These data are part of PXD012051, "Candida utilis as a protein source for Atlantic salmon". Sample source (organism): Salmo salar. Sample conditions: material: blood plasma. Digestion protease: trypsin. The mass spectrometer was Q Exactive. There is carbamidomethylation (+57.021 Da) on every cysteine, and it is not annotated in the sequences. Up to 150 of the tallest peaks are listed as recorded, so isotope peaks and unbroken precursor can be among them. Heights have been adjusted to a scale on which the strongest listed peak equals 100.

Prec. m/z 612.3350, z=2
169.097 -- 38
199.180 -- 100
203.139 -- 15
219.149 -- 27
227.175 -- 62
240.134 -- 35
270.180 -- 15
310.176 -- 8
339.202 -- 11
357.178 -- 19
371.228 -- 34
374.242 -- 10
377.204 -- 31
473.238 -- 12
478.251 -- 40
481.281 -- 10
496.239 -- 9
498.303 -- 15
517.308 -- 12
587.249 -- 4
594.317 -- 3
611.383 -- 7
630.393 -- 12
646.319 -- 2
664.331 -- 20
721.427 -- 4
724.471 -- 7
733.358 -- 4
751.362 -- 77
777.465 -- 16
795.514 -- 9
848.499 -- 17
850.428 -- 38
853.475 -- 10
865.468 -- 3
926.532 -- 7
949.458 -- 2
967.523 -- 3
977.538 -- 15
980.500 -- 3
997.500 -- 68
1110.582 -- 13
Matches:
1) ILFVSWTTEK (confidence 99%)
Chemical formula: C59H90N12O16
Calculated mass: 1222.6598 Da
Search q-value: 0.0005
Protein: Complement component C7 (CO7, B5X0R1)
Location: 338-347
Taxon: Salmo salar
Observed mass: 1222.655 Da
Ions assigned:
mz,ion
199.180,a2
227.175,b2
374.242,b3
377.204,y3
478.251,y4
646.319,y5-H2O
664.331,y5
733.358,y6-H2O
751.362,y6
850.428,y7
997.500,y8
1110.582,y9